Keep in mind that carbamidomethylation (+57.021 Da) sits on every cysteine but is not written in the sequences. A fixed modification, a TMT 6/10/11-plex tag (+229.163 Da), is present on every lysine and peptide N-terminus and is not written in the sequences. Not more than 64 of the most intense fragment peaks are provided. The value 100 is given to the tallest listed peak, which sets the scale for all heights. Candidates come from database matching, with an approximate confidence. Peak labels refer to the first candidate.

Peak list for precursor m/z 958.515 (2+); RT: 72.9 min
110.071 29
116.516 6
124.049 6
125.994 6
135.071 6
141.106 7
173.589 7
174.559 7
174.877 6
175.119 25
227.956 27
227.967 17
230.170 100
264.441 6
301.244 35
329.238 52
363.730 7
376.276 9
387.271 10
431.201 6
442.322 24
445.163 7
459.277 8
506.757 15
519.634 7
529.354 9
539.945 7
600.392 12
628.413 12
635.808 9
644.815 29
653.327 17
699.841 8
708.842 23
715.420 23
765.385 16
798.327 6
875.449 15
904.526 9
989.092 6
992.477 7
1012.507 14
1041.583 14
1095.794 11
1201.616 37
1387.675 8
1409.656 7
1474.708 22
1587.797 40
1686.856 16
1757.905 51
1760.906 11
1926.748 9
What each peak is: Imm-H 110.071 | y1 175.119 | whole tag 230.170 | a1 301.244 | b1 329.238 | y3 387.271 | b2 442.322 | internal CHF 445.163 | b7 2+ 506.757 | b3 529.354 | b4 600.392 | y5 628.413 | b9-H2O 2+ 635.808 | b9 2+ 644.815 | b10-H2O 2+ 699.841 | b10 2+ 708.842 | b5 715.420 | b11 2+ 765.385 | b6 875.449 | y7 904.526 | b7 1012.507 | y8 1041.583 | y9 1201.616 | y11 1387.675 | y12 1474.708 | y13 1587.797
Putative peptide: VISADCHFEQLLVR [very high]
Explained intensity: 68%
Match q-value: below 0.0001
Source protein: EG:8D8.1 protein (fs(1)N, O76904)
Organism: Drosophila melanogaster
Precursor neutral mass: 1915.015 Da
Order not fixed by the main ion series: F8-E9, L12-V13

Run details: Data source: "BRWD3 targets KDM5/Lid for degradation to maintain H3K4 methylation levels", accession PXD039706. The sample material stems from Drosophila melanogaster. Sample details: material: embryos; time: 18-24 h after egg laying; extract: anti-HA immunoprecipitation; mixed conditions: BRWD3-HA IP and Oregon-R control IP, 3 replicates each. Digestion enzyme: trypsin. Peptides were fragmented with HCD and the spectra were recorded on Orbitrap Fusion.